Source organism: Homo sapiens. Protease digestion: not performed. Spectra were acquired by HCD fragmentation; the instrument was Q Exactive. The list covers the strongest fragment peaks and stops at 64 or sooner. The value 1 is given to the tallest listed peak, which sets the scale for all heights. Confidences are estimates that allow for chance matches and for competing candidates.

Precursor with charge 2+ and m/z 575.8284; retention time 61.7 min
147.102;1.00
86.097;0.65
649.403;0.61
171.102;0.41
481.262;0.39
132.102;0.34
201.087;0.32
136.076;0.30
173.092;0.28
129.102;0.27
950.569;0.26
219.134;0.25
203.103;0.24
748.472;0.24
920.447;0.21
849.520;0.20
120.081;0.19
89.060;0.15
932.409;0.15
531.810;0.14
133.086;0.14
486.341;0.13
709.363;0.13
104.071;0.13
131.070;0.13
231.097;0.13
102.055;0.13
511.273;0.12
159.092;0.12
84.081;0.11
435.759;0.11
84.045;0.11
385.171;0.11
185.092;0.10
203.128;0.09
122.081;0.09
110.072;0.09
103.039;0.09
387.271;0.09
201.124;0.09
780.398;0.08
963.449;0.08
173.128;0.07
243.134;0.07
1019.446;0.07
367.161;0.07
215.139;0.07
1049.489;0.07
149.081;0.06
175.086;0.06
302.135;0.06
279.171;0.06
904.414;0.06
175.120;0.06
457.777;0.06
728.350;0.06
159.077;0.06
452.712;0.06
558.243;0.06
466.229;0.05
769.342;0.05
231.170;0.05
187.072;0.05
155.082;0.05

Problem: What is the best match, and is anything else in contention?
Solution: AETTVYVIVR
Estimated probability: 0.99

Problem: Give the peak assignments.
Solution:
Imm-E-H2O 84.045
Imm-L/I 86.097
Imm-E 102.055
Imm-Y 136.076
a2 173.092
y1 175.120
b2 201.087
b3 302.135
b4-H2O 385.171
y3 387.271
y4 486.341
y5 649.403
y6 748.472
y7 849.520
y8 950.569

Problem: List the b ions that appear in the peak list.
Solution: b2 and b3.

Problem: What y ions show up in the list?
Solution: y1, y3, y4, y5, y6, y7 and y8.